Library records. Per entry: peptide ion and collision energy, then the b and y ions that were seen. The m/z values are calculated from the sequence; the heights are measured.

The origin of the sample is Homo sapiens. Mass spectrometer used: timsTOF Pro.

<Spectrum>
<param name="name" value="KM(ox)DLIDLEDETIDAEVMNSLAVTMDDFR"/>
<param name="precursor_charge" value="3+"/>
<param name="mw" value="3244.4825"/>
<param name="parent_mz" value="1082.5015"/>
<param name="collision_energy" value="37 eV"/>
<mzs>322.187 391.165 437.214 504.249 552.241 577.779 609.782 617.333 660.305 683.282 716.847 732.360 749.855 774.361 784.329 809.879 845.444 849.895 874.401 883.398 923.935 954.435 974.486 989.455 1046.477 1067.519 1089.513 1089.993 1136.509 1146.535 1182.053 1201.030 1218.556 1231.588 1268.594 1319.604 1347.632 1399.634 1498.703</mzs>
<intensities>51 29 33 33 34 43 64 31 38 40 100 31 30 42 85 39 74 49 84 33 59 48 42 40 33 28 24 46 24 57 33 41 17 48 37 25 27 28 39</intensities>
<ion>"y2" "b3" "y3" "b4" "y4" "y10++" "b10++" "b5" "b11++" "y5" "b12++" "b6" "y13++" "b13++" "y6" "b14++" "b7" "y15++" "b15++" "y7" "b16++" "y8" "b8" "b17++" "b18++" "y9" "b9" "b19++" "y20++" "b20++" "b21++" "y21++" "b10" "b22++" "y11" "b11" "b24++" "y12" "y13"</ion>
</Spectrum>

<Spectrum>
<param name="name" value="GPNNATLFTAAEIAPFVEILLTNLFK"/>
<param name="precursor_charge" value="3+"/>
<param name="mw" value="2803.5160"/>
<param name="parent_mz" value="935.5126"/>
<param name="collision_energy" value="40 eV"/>
<mzs>269.124 294.181 383.167 407.265 454.204 521.308 545.829 555.252 595.363 622.356 668.336 717.424 735.440 752.942 815.405 848.524 916.452 961.608 987.489 1058.526 1090.651 1187.569 1189.719 1300.653 1336.787 1371.690 1433.840 1504.877</mzs>
<intensities>18 24 42 34 58 30 26 32 38 91 47 100 71 41 18 53 25 12 20 10 27 37 7 18 11 22 20 14</intensities>
<ion>"b3" "y2" "b4" "y3" "b5" "y4" "y9++" "b6" "y10++" "y5" "b7" "y12++" "y6" "y13++" "b8" "y7" "b9" "y8" "b10" "b11" "y9" "b12" "y10" "b13" "y11" "b14" "y12" "y13"</ion>
</Spectrum>

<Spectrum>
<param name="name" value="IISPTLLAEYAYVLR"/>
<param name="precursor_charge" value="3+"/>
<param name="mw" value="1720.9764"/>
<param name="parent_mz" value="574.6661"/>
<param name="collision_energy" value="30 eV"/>
<mzs>288.203 392.721 512.308 550.335 621.372 625.392 784.435 913.478 984.515 1097.599</mzs>
<intensities>69 100 65 24 50 44 52 48 73 28</intensities>
<ion>"y2" "y6++" "b5" "y4" "y5" "b6" "y6" "y7" "y8" "y9"</ion>
</Spectrum>

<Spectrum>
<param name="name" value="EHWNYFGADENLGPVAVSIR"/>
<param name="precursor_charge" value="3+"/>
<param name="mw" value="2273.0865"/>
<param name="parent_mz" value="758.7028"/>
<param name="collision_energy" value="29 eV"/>
<mzs>267.109 371.235 375.235 399.745 474.303 503.214 513.309 545.341 560.728 625.249 644.409 682.271 730.294 741.462 798.483 877.363 911.567 934.384 1025.610 1269.680 1363.534</mzs>
<intensities>45 4 34 55 38 44 52 38 100 8 25 31 3 62 39 9 25 17 20 4 20</intensities>
<ion>"b2" "y7++" "y3" "y8++" "y4" "b8++" "y10++" "y5" "b9++" "b10++" "y6" "b11++" "b5" "y7" "y8" "b6" "y9" "b7" "y10" "y12" "b11"</ion>
</Spectrum>

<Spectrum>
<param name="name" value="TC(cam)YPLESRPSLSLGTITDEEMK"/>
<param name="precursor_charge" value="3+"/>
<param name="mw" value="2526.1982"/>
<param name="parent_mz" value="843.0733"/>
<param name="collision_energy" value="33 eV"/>
<mzs>262.086 425.149 522.202 568.779 596.277 752.877 764.328 831.911 851.360 865.397 882.446 966.445 1023.466 1052.036 1133.567 1136.550</mzs>
<intensities>31 100 21 53 42 32 25 61 19 40 43 18 39 32 95 11</intensities>
<ion>"b2" "b3" "b4" "y10++" "b10++" "b13++" "b6" "b15++" "b7" "y7" "y16++" "y8" "y9" "y19++" "y20++" "y10"</ion>
</Spectrum>

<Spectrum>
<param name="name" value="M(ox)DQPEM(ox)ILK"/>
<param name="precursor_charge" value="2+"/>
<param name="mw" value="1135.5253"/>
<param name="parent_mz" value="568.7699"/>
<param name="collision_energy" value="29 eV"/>
<mzs>260.197 373.281 488.181 617.224 877.343 989.497</mzs>
<intensities>100 73 55 91 71 56</intensities>
<ion>"y2" "y3" "b4" "b5" "b7" "y8"</ion>
</Spectrum>

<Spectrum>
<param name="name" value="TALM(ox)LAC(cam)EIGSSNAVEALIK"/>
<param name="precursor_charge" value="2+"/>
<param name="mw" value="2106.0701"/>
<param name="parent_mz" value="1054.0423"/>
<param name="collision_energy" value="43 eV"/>
<mzs>260.197 433.212 444.318 546.296 573.361 617.333 672.429 906.406 944.541 1019.490 1076.511 1088.595 1163.543 1201.679 1364.618 1561.789</mzs>
<intensities>72 27 28 74 83 100 37 15 72 37 21 23 35 58 79 9</intensities>
<ion>"y2" "b4" "y4" "b5" "y5" "b6" "y6" "b8" "y9" "b9" "b10" "y11" "b11" "y12" "b13" "y15"</ion>
</Spectrum>

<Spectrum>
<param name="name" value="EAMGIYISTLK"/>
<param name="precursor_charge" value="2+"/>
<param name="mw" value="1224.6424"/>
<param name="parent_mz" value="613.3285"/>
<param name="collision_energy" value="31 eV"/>
<mzs>260.197 332.127 361.245 389.149 448.277 561.361 724.424 837.508 865.412 894.529 966.460</mzs>
<intensities>100 71 72 61 71 71 68 34 70 33 30</intensities>
<ion>"y2" "b3" "y3" "b4" "y4" "y5" "y6" "y7" "b8" "y8" "b9"</ion>
</Spectrum>

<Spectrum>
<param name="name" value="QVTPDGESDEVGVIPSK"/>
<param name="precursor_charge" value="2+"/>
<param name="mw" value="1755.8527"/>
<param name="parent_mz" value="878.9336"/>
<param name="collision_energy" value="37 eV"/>
<mzs>228.134 329.182 331.198 444.282 600.372 699.440 1030.542 1157.496 1216.606 1331.633 1428.685</mzs>
<intensities>100 36 38 49 31 22 41 23 11 33 11</intensities>
<ion>"b2" "b3" "y3" "y4" "y6" "y7" "y10" "b11" "y12" "y13" "y14"</ion>
</Spectrum>

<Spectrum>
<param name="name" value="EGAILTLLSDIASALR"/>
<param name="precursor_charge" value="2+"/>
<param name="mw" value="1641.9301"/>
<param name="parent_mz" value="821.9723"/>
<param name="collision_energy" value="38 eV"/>
<mzs>258.108 359.240 371.193 446.272 484.277 517.309 585.324 630.393 698.408 745.420 811.492 832.452 898.524 945.536 1058.620 1159.668 1272.752 1385.836</mzs>
<intensities>99 70 23 41 50 52 44 48 38 35 77 33 41 100 5 23 25 22</intensities>
<ion>"b3" "y3" "b4" "y4" "b5" "y5" "b6" "y6" "b7" "y7" "b8" "y8" "b9" "y9" "y10" "y11" "y12" "y13"</ion>
</Spectrum>

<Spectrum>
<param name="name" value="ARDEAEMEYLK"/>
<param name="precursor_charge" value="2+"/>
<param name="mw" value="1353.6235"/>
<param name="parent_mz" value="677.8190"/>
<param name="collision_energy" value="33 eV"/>
<mzs>423.260 543.252 552.303 672.295 683.343 803.335 883.423 932.378 1012.466 1095.441 1208.525</mzs>
<intensities>84 65 9 71 31 59 51 100 47 59 24</intensities>
<ion>"y3" "b5" "y4" "b6" "y5" "b7" "y7" "b8" "y8" "b9" "b10"</ion>
</Spectrum>

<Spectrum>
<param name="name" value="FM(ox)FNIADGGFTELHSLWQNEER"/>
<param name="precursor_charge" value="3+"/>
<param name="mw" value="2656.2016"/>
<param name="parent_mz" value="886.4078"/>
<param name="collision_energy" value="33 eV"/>
<mzs>295.111 442.180 556.222 599.784 669.307 740.344 771.371 855.371 861.385 994.958 1061.501 1108.522 1182.056</mzs>
<intensities>99 93 99 51 44 40 100 34 26 70 46 60 58</intensities>
<ion>"b2" "b3" "b4" "y9++" "b5" "b6" "y12++" "b7" "y6" "y17++" "y8" "y19++" "y20++"</ion>
</Spectrum>